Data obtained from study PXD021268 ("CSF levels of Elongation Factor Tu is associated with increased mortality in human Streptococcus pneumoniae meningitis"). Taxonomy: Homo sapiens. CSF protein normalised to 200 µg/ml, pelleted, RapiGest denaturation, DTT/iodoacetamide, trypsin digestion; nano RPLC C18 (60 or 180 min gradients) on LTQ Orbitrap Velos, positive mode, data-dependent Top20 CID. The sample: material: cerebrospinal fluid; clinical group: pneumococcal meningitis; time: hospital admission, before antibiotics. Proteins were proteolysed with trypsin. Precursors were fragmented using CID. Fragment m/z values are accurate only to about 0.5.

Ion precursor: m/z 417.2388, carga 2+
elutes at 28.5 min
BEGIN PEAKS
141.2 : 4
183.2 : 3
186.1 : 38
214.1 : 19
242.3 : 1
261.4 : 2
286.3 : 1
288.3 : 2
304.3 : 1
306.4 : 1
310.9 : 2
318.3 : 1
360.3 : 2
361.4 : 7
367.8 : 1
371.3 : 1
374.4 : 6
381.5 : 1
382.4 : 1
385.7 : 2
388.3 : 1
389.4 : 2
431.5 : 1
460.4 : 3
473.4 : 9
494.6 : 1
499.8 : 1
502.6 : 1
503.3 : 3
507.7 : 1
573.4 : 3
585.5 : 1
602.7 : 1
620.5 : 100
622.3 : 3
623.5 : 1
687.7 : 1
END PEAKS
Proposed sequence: [+57.0215]-GVFVLNK
Assignment confidence: moderate
Lower-ranked matches: none
Precursor neutral mass: 832.463 Da
Assigned peaks: 620.5 = y5 | 186.1 = a2 | 214.1 = b2 | 473.4 = y4 | 361.4 = b3 | 374.4 = y3 | 460.4 = b4 | 573.4 = b5 | 360.3 = y6²⁺ | 261.4 = y2 | 310.9 = y5²⁺